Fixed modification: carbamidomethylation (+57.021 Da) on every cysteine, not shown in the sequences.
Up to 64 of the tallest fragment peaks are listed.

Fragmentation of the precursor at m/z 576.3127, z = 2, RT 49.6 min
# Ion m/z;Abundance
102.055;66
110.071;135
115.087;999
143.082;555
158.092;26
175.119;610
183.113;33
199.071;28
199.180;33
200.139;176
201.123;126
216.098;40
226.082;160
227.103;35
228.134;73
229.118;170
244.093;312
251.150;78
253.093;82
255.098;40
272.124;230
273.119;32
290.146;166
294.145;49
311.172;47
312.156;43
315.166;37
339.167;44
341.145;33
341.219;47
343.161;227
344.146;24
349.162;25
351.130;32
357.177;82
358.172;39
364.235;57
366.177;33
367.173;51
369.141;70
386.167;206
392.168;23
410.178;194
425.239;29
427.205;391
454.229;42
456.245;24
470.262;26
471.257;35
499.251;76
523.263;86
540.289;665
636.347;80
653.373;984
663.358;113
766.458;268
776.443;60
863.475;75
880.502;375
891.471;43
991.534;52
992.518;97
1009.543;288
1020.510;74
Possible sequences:
1. (+43.01)-VENILLHDR, probability 99%
Modifications: carbamylation on the N-terminus
Chemical formula: C49H82N16O16
Monoisotopic mass: 1150.6095 Da
Precursor mass error: +1.2 ppm
Backbone bonds with an ion: 8 of 8
From protein: AP2-associated protein kinase 1 (AAK1, Q2M2I8)
Protein positions: 179-187
Taxon: Homo sapiens
Precursor neutral mass: 1150.611 Da
Order taken from the database: none
Ion assignments: 102.055 -> imm(E), 110.071 -> imm(H), 115.087 -> a1, 143.082 -> b1, 158.092 -> y1-17, 175.119 -> y1, 200.139 -> int(NI-28), 216.098 -> int(EN-28), 226.082 -> int(EN-18), 228.134 -> int(NI), 244.093 -> int(EN), 251.150 -> int(LH), 253.093 -> int(HD), 272.124 -> b2, 273.119 -> y2-17, 290.146 -> y2, 339.167 -> int(ENI-18), 341.219 -> int(NIL), 357.177 -> int(ENI), 358.172 -> a3, 364.235 -> int(LLH), 366.177 -> int(LHD), 369.141 -> b3-17, 386.167 -> b3, 410.178 -> y3-17, 427.205 -> y3, 470.262 -> int(ENIL), 471.257 -> a4, 499.251 -> b4, 523.263 -> y4-17, 540.289 -> y4, 636.347 -> y5-17, 653.373 -> y5, 766.458 -> y6, 863.475 -> y7-17, 880.502 -> y7, 991.534 -> y8-18, 992.518 -> y8-17, 1009.543 -> y8

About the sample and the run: Sample source (organism): Homo sapiens. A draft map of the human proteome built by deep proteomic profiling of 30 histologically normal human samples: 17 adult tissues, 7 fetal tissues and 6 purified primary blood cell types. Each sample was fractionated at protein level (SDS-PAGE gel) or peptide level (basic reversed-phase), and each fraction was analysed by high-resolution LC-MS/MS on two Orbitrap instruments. Sample details: clinical group: histologically normal; time: adult; material: CD4+ T cells; extract: basic reversed-phase peptide fractionation; method: basic reversed-phase fractionation, LTQ Orbitrap Velos; fraction: 08. Protein digestion was performed with trypsin. These are HCD spectra.